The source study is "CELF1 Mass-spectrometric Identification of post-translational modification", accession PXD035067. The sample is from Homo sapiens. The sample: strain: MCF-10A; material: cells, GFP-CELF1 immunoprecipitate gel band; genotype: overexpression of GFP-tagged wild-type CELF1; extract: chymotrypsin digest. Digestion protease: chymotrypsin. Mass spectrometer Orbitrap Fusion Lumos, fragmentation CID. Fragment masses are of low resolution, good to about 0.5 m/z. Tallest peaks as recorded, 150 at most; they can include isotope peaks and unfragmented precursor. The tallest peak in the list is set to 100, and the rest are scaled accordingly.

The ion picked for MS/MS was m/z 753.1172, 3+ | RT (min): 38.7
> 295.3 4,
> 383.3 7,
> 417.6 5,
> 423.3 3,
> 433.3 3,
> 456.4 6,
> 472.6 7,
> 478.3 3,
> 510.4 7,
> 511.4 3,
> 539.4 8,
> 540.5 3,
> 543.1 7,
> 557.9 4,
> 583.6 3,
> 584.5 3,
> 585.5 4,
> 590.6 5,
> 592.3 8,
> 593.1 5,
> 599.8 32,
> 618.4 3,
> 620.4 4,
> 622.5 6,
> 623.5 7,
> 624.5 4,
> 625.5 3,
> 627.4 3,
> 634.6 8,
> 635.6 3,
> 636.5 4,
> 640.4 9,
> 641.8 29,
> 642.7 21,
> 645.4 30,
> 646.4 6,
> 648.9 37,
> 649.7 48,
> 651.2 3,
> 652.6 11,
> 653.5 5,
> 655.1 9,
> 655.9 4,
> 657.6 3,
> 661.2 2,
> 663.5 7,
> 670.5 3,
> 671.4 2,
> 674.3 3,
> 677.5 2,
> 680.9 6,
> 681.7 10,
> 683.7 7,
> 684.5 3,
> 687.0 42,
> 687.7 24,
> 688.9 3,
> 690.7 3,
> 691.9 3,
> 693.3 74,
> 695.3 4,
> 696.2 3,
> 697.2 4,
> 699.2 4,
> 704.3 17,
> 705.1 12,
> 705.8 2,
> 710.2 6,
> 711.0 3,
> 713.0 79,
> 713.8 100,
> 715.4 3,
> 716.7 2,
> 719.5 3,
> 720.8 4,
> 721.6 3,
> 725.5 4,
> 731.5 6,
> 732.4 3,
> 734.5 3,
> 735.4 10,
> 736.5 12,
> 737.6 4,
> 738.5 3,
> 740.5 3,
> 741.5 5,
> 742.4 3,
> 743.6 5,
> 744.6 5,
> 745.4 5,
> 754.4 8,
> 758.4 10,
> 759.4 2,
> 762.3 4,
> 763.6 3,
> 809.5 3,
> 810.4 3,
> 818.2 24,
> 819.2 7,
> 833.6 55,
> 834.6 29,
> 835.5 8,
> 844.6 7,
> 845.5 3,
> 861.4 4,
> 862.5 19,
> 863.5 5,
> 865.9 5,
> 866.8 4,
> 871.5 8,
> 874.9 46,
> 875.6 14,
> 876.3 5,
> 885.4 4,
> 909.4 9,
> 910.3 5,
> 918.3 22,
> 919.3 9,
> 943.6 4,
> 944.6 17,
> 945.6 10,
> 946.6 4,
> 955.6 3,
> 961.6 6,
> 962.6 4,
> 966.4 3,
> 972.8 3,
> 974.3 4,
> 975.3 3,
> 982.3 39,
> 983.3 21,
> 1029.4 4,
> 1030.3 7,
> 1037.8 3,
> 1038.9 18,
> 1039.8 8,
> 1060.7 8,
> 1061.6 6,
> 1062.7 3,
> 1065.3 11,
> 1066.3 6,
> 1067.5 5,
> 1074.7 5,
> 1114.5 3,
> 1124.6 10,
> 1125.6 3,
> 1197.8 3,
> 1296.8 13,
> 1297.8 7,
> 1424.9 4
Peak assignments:
- 713.8: b6
- 713.0: b12^2
- 833.6: y7
- 874.9: b15^2
- 687.0: y17^3
- 982.3: b17^2
- 648.9: b11^2
- 599.8: b10^2
- 834.6: y7 isotope
- 818.2: b14^2
- 918.3: b16^2
- 1038.9: b18^2
- 944.6: y8-NH3
- 1296.8: b11
- 736.5: y6
- 1065.3: y18^2
- 945.6: y8-NH3 isotope
- 640.4: b11-NH3^2 or b11-H2O^2
- 655.1: b17^3
- 1060.7: y9
- 623.5: y5
- 510.4: y4
- 1297.8: b11 isotope
- 456.4: b4
- 961.6: y8
- 1061.6: y9 isotope
- 1424.9: b12
- 962.6: y8 isotope
- 737.6: y6 isotope
- 511.4: y4 isotope
- 1197.8: b10
- 423.3: y3
- 584.5: b5
- 955.6: b8
Likeliest peptide: KAKKKELEEIVQPIISKLY
How sure: 0.99
Monoisotopic mass: 2256.3457 Da
Error: -7.1 ppm
Matched intensity: 46%
Cleavages seen: 15 of 18
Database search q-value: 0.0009
Protein: Endoplasmic reticulum chaperone BiP (HSPA5, P11021)
Protein's organism: Homo sapiens
Precursor neutral mass: 2256.330 Da
Residues whose order the peaks leave open: L7-E8, E9-I10